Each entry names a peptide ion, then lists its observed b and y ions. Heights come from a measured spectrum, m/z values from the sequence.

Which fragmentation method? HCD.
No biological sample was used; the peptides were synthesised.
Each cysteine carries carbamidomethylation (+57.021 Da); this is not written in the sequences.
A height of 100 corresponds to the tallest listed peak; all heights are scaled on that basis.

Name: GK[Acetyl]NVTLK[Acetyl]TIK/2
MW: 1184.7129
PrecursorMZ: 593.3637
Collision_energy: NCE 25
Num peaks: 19
147.113 7 y1
228.134 69 b2
260.197 4 y2
342.177 30 b3
361.245 13 y3
413.245 10 b7++
441.246 24 b4
479.800 1 y8++
531.350 13 y4
542.293 4 b5
564.853 6 y9++
644.434 16 y5
655.377 3 b6
745.482 69 y6
825.483 4 b7
844.550 28 y7
926.531 1 b8
958.593 100 y8
1039.615 1 b9

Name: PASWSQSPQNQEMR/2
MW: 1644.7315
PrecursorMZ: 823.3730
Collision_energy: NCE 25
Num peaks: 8
256.129 20 b3
657.299 20 b6
744.331 20 b7
805.362 20 y6
902.415 100 y7
989.447 60 y8
1117.505 20 y9
1204.537 60 y10

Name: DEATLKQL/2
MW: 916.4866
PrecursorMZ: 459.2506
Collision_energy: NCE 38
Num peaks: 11
132.102 52 y1
245.077 100 b2
260.160 17 y2
316.114 10 b3
388.255 31 y3
417.162 6 b4
501.340 6 y4
530.246 1 b5
602.387 3 y5
673.424 7 y6
786.399 4 b7

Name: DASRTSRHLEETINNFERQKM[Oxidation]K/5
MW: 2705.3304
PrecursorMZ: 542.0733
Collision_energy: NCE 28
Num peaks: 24
147.113 4 y1
187.071 1 b2
294.148 4 y2
353.705 1 y5++
385.195 17 b10+++
404.205 5 y9+++
418.226 5 y6++
428.209 18 b11+++
441.899 5 y10+++
456.226 24 b8++
461.892 22 b12+++
491.761 10 y7++
512.768 8 b9++
548.782 24 y8++
577.289 17 b10++
605.803 100 y9++
641.810 31 b11++
662.346 21 y10++
692.334 78 b12++
712.869 14 y11++
748.876 12 b13++
777.391 12 y12++
805.898 5 b14++
862.919 3 b15++

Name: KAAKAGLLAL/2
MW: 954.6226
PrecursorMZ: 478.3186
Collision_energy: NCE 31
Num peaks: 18
132.102 90 y1
200.139 12 b2
203.139 100 y2
271.176 17 b3
316.223 6 y3
320.711 10 b7++
377.253 27 b8++
399.271 67 b4
412.771 20 b9++
470.309 28 b5
527.330 8 b6
557.366 4 y6
640.414 57 b7
685.461 8 y7
753.498 85 b8
756.498 31 y8
824.535 47 b9
827.535 42 y9

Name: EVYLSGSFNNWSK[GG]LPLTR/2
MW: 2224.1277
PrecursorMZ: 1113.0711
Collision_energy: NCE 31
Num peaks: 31
175.119 8 y1
229.118 22 b2
276.167 7 y2
389.251 3 y3
392.182 26 b3
486.303 100 y4
505.266 5 b4
592.298 3 b5
599.388 28 y5
649.319 2 b6
736.351 2 b7
745.399 1 y11++
817.426 3 y13++
841.525 10 y6
860.942 7 y14++
883.420 2 b8
917.484 5 y15++
928.557 28 y7
997.463 1 b9
999.016 6 y16++
1111.505 1 b10
1114.637 13 y8
1228.680 11 y9
1297.585 2 b11
1342.723 13 y10
1489.791 8 y11
1576.823 6 y12
1633.844 12 y13
1720.877 15 y14
1739.839 1 b14
1833.961 3 y15

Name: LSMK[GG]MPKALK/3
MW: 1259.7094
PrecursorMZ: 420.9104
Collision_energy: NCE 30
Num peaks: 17
147.113 39 y1
201.123 22 b2
260.197 15 y2
278.694 5 y5++
331.234 20 y3
344.215 2 y6++
459.329 9 y4
465.284 52 y7++
501.267 2 b8++
530.804 49 y8++
556.382 100 y5
574.320 83 y9++
687.422 73 y6
705.342 2 b5
802.395 1 b6
929.560 30 y7
1001.527 11 b8

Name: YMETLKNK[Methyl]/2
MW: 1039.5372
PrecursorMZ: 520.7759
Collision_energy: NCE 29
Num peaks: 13
161.128 4 y1
275.171 9 y2
295.111 22 b2
309.203 2 y5++
373.724 13 y6++
403.266 11 y3
424.154 5 b3
439.244 38 y7++
516.350 12 y4
525.201 2 b4
617.398 36 y5
746.441 100 y6
877.481 31 y7

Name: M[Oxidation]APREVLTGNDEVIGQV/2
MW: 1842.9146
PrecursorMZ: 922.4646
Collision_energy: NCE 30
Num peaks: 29
118.086 1 y1
219.080 13 b2
246.145 25 y2
303.166 31 y3
416.250 26 y4
457.742 5 b8++
472.234 2 b4
486.253 3 b9++
515.319 4 y5
543.274 8 b10++
600.788 57 b11++
601.276 26 b5
665.309 100 b12++
700.345 27 b6
714.843 30 b13++
771.385 3 b14++
799.896 2 b15++
813.429 56 b7
863.925 2 b16++
914.476 33 b8
971.498 8 b9
1031.500 2 y10
1085.541 11 b10
1200.568 15 b11
1329.610 44 b12
1428.679 53 b13
1541.763 25 b14
1598.784 9 b15
1625.849 2 y15

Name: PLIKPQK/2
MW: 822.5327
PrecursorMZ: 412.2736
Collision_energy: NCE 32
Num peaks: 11
147.113 10 y1
211.144 41 b2
275.171 4 y2
324.228 5 b3
363.747 3 y6++
372.224 100 y3
452.323 3 b4
500.319 22 y4
613.403 45 y5
677.434 2 b6
726.487 33 y6

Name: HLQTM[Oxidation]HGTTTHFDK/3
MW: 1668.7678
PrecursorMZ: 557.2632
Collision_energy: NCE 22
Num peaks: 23
147.113 37 y1
251.150 62 b2
262.140 32 y2
382.679 61 b6++
409.208 20 y3
411.190 55 b7++
453.719 23 y8++
461.714 28 b8++
512.237 12 b9++
522.249 35 y9++
546.267 7 y4
562.761 6 b10++
627.292 18 b5
631.291 33 b11++
646.290 16 y11++
647.315 11 y5
704.825 20 b12++
710.320 100 y12++
748.362 18 y6
762.338 76 b13++
766.862 75 y13++
849.410 23 y7
906.432 41 y8

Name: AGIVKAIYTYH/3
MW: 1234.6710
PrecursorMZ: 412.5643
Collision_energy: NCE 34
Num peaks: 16
129.066 11 b2
156.077 100 y1
242.150 9 b3
319.140 31 y2
341.218 7 b4
420.188 19 y3
448.237 9 y7++
469.313 7 b5
497.771 2 y8++
540.350 8 b6
582.824 1 y10++
583.251 15 y4
653.434 1 b7
696.335 6 y5
767.372 13 y6
895.467 5 y7

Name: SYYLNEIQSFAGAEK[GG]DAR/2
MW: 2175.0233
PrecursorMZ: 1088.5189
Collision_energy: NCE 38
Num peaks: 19
175.119 21 y1
246.156 100 y2
251.103 65 b2
361.183 12 y3
414.166 48 b3
527.250 6 b4
603.321 28 y4
732.363 13 y5
770.336 16 b6
803.401 12 y6
860.422 52 y7
931.459 54 y8
1078.528 38 y9
1165.560 84 y10
1293.618 74 y11
1406.702 42 y12
1535.745 20 y13
1649.788 24 y14
1762.872 5 y15

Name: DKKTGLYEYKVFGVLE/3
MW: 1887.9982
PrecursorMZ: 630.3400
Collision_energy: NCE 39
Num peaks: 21
148.060 100 y1
244.129 12 b2
261.145 51 y2
372.224 9 b3
468.245 2 b8++
473.272 7 b4
530.293 3 b5
549.777 2 b9++
613.824 5 b10++
643.377 10 b6
663.359 5 b11++
765.404 6 b13++
791.466 1 y7
806.441 9 b7
814.938 3 b14++
823.445 3 y14++
935.483 9 b8
954.529 2 y8
1098.547 8 b9
1226.642 4 b10
1325.710 1 b11